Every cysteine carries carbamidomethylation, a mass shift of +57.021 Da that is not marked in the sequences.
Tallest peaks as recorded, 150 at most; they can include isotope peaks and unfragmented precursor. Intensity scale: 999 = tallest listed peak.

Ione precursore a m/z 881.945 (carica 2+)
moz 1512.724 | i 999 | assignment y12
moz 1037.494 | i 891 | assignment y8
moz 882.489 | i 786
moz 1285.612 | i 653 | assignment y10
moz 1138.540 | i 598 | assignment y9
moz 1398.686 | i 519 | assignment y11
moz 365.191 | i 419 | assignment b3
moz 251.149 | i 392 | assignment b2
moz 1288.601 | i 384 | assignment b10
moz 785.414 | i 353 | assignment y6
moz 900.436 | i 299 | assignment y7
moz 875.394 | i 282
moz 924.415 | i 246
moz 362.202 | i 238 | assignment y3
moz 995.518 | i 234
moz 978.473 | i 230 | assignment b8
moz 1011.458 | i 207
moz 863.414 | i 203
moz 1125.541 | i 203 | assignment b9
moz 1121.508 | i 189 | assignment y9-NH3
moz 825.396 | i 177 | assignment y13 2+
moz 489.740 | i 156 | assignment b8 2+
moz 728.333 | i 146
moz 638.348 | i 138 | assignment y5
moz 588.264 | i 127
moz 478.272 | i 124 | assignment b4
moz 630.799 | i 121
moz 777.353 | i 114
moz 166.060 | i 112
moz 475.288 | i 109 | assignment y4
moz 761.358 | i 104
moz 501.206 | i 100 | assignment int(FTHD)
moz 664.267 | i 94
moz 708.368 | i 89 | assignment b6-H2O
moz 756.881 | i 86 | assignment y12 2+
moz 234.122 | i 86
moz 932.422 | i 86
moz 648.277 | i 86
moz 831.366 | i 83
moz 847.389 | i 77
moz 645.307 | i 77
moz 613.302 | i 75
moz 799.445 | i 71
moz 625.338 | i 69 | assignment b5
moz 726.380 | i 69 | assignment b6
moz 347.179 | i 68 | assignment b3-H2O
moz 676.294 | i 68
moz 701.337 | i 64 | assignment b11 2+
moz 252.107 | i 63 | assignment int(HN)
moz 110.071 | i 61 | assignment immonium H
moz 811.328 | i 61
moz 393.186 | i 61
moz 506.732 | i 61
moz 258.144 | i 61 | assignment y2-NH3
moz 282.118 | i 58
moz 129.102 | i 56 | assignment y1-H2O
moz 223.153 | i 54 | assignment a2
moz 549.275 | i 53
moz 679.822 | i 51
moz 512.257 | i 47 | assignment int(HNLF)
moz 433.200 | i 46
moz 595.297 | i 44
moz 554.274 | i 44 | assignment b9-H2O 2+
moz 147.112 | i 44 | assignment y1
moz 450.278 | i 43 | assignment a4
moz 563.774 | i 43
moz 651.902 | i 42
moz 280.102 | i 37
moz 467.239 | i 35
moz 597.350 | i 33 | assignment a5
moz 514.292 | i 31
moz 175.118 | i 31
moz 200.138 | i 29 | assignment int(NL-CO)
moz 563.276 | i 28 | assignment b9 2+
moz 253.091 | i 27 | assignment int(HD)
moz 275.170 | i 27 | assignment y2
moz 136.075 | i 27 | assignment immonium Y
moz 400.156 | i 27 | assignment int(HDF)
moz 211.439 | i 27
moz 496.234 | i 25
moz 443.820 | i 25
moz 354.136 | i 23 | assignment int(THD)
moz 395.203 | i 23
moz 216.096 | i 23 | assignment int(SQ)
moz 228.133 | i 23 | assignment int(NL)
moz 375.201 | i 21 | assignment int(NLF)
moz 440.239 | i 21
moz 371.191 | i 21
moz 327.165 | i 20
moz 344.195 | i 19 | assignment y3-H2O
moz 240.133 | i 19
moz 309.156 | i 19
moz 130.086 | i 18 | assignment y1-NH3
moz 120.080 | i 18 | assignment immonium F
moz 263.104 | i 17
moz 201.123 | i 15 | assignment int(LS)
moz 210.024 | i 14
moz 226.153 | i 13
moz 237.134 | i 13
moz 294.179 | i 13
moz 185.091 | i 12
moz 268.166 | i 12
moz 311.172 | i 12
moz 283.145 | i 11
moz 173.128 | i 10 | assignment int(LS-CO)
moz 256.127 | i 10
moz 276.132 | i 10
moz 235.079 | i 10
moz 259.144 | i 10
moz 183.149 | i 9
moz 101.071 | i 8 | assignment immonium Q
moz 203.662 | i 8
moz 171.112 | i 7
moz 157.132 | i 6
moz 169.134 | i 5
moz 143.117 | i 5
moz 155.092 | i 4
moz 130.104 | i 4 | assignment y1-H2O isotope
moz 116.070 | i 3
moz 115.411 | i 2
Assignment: IHNLFTHDFYLSQK
Probability: 0.99
PTMs: none
Intensity explained: 65%
From protein: FAD-binding domain-containing protein (PPAR00522_LOCUS5801, A0A7S0UUD0)
Residues: 403-416
Residues whose order the peaks leave open: none

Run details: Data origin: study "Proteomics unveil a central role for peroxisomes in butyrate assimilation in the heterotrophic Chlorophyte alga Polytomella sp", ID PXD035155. The sample was sourced from Polytomella sp. SAG 198.80. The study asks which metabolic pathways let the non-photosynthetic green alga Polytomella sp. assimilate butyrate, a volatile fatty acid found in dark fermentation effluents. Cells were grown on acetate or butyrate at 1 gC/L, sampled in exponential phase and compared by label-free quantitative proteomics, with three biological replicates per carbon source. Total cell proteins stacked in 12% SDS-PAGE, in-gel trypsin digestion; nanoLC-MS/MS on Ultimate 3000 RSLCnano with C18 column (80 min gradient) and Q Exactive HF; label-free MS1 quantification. Sample conditions: strain: SAG 198.80; material: cells; medium: HAP medium with acetate (1 gC/L); time: exponential growth phase. Cleaved with trypsin. The measurements were made on Q Exactive HF.